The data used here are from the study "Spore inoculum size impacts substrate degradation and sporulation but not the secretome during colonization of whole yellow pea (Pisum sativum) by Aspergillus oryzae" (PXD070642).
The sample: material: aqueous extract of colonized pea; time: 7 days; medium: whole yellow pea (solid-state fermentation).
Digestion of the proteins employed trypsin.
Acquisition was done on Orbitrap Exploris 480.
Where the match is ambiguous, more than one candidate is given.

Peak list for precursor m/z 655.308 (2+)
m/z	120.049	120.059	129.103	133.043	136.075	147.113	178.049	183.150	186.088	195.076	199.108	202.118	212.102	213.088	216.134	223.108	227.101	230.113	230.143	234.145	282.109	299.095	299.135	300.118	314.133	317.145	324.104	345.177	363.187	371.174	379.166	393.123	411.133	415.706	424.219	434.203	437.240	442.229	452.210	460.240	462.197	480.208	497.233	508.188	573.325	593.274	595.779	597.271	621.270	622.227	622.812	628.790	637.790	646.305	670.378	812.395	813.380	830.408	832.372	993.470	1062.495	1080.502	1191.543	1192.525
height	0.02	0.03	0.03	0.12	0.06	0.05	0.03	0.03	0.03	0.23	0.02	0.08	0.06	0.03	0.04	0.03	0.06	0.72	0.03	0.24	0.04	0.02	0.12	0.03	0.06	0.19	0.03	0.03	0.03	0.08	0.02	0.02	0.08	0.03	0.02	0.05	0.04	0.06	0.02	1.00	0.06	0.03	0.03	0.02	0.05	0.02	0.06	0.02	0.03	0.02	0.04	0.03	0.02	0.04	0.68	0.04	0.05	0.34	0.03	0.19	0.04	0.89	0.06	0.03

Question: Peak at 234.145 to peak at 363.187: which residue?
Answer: For a gap of 129.042, the match is glutamate (E), with residue mass 129.043.

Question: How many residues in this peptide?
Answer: It contains 11 residues.

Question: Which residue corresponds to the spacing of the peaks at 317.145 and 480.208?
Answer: Gap: 163.063 | Match: tyrosine (Y) | Residue mass: 163.063

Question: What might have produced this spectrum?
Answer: TQSYC(cam)PLPESK
Posterior probability: 99%
Next best: nothing close

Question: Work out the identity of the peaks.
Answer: 147.113 -> y1, 234.145 -> y2, 363.187 -> y3, 460.240 -> y4, 573.325 -> y5, 670.378 -> y6, 830.408 -> y7, 415.706 -> y7++, 993.470 -> y8, 1080.502 -> y9, 230.113 -> b2, 317.145 -> b3, 480.208 -> b4, 129.103 -> y1-H2O, 216.134 -> y2-H2O, 345.177 -> y3-H2O, 442.229 -> y4-H2O, 812.395 -> y7-H2O, 813.380 -> y7-NH3, 1062.495 -> y9-H2O, 1191.543 -> y10-NH3, 595.779 -> y10-H2O++, 212.102 -> b2-H2O, 213.088 -> b2-NH3, 299.135 -> b3-H2O, 300.118 -> b3-NH3, 462.197 -> b4-H2O, 622.227 -> b5-H2O, 832.372 -> b7-H2O, 202.118 -> a2, 452.210 -> a4, 646.305 -> prec-H2O++, 199.108 -> int PE-CO, 227.101 -> int PE, 314.133 -> int PES, 324.104 -> int YC(cam), 371.174 -> int C(cam)PL, 393.123 -> int SYC(cam)-H2O, 411.133 -> int SYC(cam), 437.240 -> int PLPE, 508.188 -> int SYC(cam)P, 133.043 -> imm(C(cam)), 136.075 -> imm(Y)

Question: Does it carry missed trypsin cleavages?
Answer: No missed sites.

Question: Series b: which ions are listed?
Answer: b2, b3 and b4.

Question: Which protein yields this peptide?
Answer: DNA, SC005 (AO090005000897, Q2URB2, Aspergillus oryzae), residues 56 to 66.